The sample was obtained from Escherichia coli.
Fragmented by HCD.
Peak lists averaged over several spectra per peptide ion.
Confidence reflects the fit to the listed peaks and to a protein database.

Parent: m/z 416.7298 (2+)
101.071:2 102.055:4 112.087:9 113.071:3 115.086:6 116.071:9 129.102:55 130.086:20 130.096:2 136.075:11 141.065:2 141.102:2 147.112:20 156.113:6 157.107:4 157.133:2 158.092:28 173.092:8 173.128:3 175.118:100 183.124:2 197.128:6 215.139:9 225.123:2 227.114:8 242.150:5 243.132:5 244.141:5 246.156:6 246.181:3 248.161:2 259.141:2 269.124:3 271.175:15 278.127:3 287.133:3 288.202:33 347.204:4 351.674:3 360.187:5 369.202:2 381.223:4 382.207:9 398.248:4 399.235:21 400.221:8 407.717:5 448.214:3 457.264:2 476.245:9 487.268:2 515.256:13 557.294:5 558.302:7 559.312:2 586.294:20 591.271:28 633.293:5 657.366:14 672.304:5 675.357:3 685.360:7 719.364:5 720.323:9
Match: LKDEATR, very strong, 99%
Mods: none
Elemental formula: C34H61N11O13
Theoretical neutral mass: 831.4450 Da
Explained intensity: 34%
Backbone bonds with an ion: 6 of 6
Protein match: Flagellar protein FliL (fliL, P0ABX8)
Residues: 81-87
Order taken from the database: none
Fragment matches: 175.118 [y1]; 347.204 [y3]; 476.245 [y4]; 591.271 [y5]; 719.364 [y6]; 360.187 [y6^2]; 557.294 [b5]; 157.107 [y1-H2O]; 158.092 [y1-NH3]; 259.141 [y2-NH3]; 287.133 [y5-H2O^2]; 351.674 [y6-NH3^2]; 102.055 [imm E]; 112.087 [imm R-NH3]